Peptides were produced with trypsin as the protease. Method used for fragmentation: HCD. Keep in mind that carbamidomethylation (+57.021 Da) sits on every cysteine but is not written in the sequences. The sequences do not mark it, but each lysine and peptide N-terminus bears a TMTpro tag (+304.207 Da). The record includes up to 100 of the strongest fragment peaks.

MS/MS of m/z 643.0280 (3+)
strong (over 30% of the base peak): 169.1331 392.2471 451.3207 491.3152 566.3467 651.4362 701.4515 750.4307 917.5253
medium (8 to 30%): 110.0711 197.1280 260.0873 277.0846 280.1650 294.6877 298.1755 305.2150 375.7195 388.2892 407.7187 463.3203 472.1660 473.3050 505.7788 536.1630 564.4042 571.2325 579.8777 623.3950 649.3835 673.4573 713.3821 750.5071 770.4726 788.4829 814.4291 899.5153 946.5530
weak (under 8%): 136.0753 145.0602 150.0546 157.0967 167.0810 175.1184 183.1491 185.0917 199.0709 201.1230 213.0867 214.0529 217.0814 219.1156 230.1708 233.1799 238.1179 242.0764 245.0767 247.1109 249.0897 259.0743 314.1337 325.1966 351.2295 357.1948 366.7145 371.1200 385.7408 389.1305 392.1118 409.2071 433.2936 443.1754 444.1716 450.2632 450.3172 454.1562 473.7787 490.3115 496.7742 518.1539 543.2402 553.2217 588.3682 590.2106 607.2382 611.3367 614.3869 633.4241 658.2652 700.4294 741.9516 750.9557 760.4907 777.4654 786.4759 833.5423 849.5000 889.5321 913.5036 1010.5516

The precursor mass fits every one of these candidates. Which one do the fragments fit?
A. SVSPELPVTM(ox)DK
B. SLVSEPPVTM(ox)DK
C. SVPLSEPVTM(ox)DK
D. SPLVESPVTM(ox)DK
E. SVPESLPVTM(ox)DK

Answer C: SVPLSEPVTM(ox)DK. For the b and y ions, the match counts are 12 for A, 11 for B, 15 for C, 12 for D and 13 for E.

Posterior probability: 0.99
Ions assigned:
451.32  y1+
566.35  y2+
713.38  y3+
357.19  y3++
814.43  y4+
407.72  y4++
913.50  y5+
1010.55  y6+
505.78  y6++
392.25  b1+
491.32  b2+
588.37  b3+
701.45  b4+
788.48  b5+
917.53  b6+
649.38  y3-CH4SO+
325.20  y3-CH4SO++
750.43  y4-CH4SO+
375.72  y4-CH4SO++
849.50  y5-CH4SO+
946.55  y6-CH4SO+
473.78  y6-CH4SO++
496.77  y6-H2O++
473.31  b2-H2O+
770.47  b5-H2O+
899.52  b6-H2O+
463.32  a2+
673.46  a4+
760.49  a5+
889.53  a6+
169.13  internal-VP-CO
197.13  internal-VP
199.07  internal-SE-H2O
201.12  internal-LS
217.08  internal-SE
249.09  internal-TM(ox)
280.17  internal-PLS-H2O
298.18  internal-PLS
314.13  internal-SEP
305.22  cleaved tag